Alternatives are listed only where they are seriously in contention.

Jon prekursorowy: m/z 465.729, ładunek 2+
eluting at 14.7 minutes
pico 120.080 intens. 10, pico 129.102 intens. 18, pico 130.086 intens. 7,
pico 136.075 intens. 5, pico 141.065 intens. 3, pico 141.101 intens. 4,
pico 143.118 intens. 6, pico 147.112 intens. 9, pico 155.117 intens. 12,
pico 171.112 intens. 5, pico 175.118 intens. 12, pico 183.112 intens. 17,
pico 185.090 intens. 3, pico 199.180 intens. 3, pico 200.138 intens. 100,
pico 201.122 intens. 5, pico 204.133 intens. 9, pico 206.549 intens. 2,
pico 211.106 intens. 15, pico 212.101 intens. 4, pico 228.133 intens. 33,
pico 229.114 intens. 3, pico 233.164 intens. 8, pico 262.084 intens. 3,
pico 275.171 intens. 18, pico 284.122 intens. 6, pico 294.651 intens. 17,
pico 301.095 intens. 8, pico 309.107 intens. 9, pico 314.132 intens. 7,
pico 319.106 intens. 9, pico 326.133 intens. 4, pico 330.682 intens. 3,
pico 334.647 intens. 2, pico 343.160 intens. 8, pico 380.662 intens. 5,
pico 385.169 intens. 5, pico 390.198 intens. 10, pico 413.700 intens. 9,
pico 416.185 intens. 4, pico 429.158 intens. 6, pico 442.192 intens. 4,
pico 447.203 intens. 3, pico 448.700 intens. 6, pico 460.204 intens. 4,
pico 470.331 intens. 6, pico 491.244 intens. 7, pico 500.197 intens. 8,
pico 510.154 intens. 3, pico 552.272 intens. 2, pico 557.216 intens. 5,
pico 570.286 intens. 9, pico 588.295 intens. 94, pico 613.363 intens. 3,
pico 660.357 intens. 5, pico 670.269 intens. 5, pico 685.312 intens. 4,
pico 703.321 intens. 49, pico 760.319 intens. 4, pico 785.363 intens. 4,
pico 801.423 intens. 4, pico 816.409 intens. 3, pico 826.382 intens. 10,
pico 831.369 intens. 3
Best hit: NLDPTDAGK (confidence 99%)
Formula: C38H63N11O16
Calculated monoisotopic mass: 929.4454 Da
Bonds covered: 8 of 8
Measured neutral mass: 929.443 Da
Order not fixed by the main ion series: none
Matched peaks: y1-H2O+ (129.102); y1-NH3+ (130.086); y1+ (147.112); a2+ (200.138); y2+ (204.133); b2-NH3+ (211.106); b2+ (228.133); y3+ (275.171); y6++ (294.651); int. DPT (314.132); b3-NH3+ (326.133); b3+ (343.160); int. PTDA (385.169); y4+ (390.198); int. DPTD (429.158); int. PTDAG (442.192); y5+ (491.244); y6-H2O+ (570.286); y6+ (588.295); y7-H2O+ (685.312); y7+ (703.321); y8+ (816.409)

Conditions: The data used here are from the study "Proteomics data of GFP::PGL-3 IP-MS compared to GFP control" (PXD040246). Sample source (organism): Caenorhabditis elegans. The sample: material: embryos; treatment: heat stress (26 °C); extract: GFP-Trap immunoprecipitation. enzyme=trypsin. These are HCD spectra acquired on Orbitrap Exploris 480.